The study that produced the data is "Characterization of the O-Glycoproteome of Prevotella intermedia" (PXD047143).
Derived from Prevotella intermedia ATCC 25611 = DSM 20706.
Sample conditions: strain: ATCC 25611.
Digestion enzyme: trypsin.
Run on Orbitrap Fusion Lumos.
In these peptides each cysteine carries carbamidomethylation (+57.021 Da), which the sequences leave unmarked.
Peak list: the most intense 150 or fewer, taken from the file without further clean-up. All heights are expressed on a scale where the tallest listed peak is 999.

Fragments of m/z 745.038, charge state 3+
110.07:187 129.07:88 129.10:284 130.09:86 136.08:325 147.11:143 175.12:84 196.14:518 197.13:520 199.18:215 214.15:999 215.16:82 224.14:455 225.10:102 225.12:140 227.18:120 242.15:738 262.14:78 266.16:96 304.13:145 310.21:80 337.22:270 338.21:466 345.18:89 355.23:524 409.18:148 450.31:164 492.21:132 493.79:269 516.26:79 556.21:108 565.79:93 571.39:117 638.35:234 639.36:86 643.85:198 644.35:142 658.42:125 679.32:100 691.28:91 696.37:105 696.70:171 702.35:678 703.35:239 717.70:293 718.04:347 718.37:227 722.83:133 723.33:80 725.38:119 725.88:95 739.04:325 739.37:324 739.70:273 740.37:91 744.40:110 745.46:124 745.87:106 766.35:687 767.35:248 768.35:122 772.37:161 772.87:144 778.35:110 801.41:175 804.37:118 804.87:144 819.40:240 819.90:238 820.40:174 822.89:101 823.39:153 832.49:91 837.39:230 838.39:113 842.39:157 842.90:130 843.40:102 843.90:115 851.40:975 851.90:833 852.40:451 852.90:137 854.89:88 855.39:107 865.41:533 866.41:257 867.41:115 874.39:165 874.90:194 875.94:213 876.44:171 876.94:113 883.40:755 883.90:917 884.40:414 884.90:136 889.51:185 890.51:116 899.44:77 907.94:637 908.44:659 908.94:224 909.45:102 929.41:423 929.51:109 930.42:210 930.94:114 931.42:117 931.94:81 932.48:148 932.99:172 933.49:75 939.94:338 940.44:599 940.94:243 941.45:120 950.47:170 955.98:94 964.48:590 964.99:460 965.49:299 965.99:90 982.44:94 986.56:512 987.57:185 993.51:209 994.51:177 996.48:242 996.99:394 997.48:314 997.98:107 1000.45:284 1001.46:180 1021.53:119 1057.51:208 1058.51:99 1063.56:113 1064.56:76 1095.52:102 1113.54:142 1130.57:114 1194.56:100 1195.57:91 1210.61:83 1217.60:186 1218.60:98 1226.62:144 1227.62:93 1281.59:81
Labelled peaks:
147.11 → y1
262.14 → y2
409.18 → y3
556.21 → y4
766.35 → y6
929.41 → y7
1057.51 → y8
1194.56 → y9
1281.59 → y10
722.83 → y11^2
804.37 → y12^2
854.89 → y13^2
883.40 → y14^2
939.94 → y15^2
996.48 → y16^2
702.35 → y17^3
242.15 → b2
355.23 → b3
129.10 → y1-18
130.09 → y1-17
345.18 → y3-64
492.21 → y4-64
865.41 → y7-64
993.51 → y8-64
1130.57 → y9-64
1217.60 → y10-64
772.37 → y12-64^2
822.89 → y13-64^2
851.40 → y14-64^2
874.39 → y14-18^2
907.94 → y15-64^2
930.94 → y15-18^2
964.48 → y16-64^2
224.14 → b2-18
225.12 → b2-17
337.22 → b3-18
338.21 → b3-17
450.31 → b4-18
1021.53 → b9-18
643.85 → b11-18^2
725.38 → b12-18^2
214.15 → a2
739.04 → precursor-18^3
516.26 → internal-YSHK
110.07 → immonium H
136.08 → immonium Y
215.16 → a2+i
644.35 → b11-18^2+i
723.33 → y11^2+i
725.88 → b12-18^2+i
739.37 → precursor-18^3+i
739.70 → precursor-18^3+2i
767.35 → y6+i
768.35 → y6+2i
772.87 → y12-64^2+i
804.87 → y12^2+i
823.39 → y13-64^2+i
851.90 → y14-64^2+i
852.40 → y14-64^2+2i
852.90 → y14-64^2+3i
855.39 → y13^2+i
866.41 → y7-64+i
874.90 → y14-18^2+i
883.90 → y14^2+i
884.40 → y14^2+2i
884.90 → y14^2+3i
908.44 → y15-64^2+i
908.94 → y15-64^2+2i
909.45 → y15-64^2+3i
930.42 → y7+i
931.42 → y7+2i
940.44 → y15^2+i
940.94 → y15^2+2i
941.45 → y15^2+3i
964.99 → y16-64^2+i
965.49 → y16-64^2+2i
965.99 → y16-64^2+3i
994.51 → y8-64+i
996.99 → y16^2+i
997.48 → y16^2+2i
997.98 → y16^2+3i
1058.51 → y8+i
1195.57 → y9+i
1218.60 → y10-64+i
Hits:
1. QLLLGTYYSHKYPLM[Oxidation]M[Oxidation]DK: high
Theoretical neutral mass: 2232.0959 Da; Share of listed intensity explained: 69%; Bonds covered: 16 of 17; Order not fixed by the main ion series: P13-L14